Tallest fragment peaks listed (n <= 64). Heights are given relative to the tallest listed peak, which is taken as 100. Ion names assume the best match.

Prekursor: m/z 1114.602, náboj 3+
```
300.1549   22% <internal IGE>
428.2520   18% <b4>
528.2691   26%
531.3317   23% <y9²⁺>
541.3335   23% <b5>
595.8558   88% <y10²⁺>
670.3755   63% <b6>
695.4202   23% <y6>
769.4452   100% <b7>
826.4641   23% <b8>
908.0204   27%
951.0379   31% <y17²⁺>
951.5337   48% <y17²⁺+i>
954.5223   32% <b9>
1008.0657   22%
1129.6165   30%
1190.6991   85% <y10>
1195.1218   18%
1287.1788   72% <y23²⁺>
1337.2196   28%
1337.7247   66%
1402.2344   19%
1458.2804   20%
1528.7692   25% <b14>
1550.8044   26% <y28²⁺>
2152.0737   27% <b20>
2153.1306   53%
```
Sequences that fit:
1. KIGELEVGQMENISPGQIIDEPIRPVNIPR (90%)
PTMs: none | Monoisotopic mass: 3340.7813 Da | Matched intensity: 70% | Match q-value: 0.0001

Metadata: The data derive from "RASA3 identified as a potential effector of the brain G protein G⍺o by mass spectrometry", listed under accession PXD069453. Origin (species): Mus musculus. Enzymatic digestion was performed using trypsin. The instrument in this experiment was Q Exactive Plus.